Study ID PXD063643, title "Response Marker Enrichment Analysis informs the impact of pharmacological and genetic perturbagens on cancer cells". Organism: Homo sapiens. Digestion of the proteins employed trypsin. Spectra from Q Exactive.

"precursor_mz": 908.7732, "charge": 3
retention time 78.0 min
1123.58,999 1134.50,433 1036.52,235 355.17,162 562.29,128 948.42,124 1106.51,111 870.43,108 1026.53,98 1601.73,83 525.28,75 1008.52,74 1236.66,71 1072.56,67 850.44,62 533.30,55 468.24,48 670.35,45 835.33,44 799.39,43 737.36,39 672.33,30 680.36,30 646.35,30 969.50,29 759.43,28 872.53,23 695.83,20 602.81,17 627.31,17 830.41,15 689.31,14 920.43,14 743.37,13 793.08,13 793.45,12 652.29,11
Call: LDRAS(+79.97)PDLWPEQLPGVAEFAASFK
P(correct): 90%
Mods: phosphorylation on S5 | Calculated mass: 2723.2996 Da | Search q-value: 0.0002 | From protein: Protein lin-52 homolog (LIN52, Q52LA3) | Position in protein: 24-47 | Protein's organism: Homo sapiens
Assigned peaks:
- b5-H3PO4, 525.28
- y11^2, 562.29
- y6, 670.35
- b12-H3PO4^2, 695.83
- b7-H3PO4, 737.36
- y7, 799.39
- b7, 835.33
- b8-H3PO4, 850.44
- y8, 870.43
- a8, 920.43
- b8, 948.42
- y9, 969.50
- y10-H2O, 1008.52
- y10, 1026.53
- b9-H3PO4, 1036.52
- y11, 1123.58
- b9, 1134.50
- y12, 1236.66
- b13, 1601.73